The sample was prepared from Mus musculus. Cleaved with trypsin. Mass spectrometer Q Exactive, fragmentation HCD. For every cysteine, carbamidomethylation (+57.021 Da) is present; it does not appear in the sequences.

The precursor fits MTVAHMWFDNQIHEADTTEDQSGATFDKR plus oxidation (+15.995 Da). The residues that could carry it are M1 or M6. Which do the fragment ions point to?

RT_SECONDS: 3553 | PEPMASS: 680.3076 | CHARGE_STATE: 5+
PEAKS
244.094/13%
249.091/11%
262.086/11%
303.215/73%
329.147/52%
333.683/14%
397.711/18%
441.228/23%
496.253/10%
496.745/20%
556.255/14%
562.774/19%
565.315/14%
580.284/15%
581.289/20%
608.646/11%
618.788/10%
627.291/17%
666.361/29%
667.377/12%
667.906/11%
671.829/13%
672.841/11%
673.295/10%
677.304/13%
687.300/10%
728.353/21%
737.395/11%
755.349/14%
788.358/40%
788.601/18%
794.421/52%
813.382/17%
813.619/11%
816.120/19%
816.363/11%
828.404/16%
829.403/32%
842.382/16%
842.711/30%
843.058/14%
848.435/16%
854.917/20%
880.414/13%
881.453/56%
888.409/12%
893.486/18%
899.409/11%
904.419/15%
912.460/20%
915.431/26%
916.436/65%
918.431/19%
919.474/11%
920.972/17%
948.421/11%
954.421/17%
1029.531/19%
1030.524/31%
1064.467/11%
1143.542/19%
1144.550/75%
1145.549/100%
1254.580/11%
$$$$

M1 is the site: M[Oxidation]TVAHMWFDNQIHEADTTEDQSGATFDKR. ion(s): b2 at 249.091 and b5 at 556.255 | fits: M1 | does not fit: M6.

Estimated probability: 95%
Matched peaks:
- y2, 303.215
- y8, 881.453
- y7, 794.421
- y22+++ isotope, 842.711
- y5, 666.361
- y8++, 441.228
- y13++, 728.353
- y9-NH3++, 496.745
- y10++, 562.774
- y7++, 397.711
- y11++, 627.291
- y17++, 954.421
- y22+++, 842.382
- y23+++, 904.419
- y4, 565.315
- b5, 556.255
- y5++, 333.683
- y6, 737.395
- b18-NH3++, 1064.467
- b2, 249.091
- y9-H2O++, 496.253
- b6, 687.300
- y11-NH3++, 618.788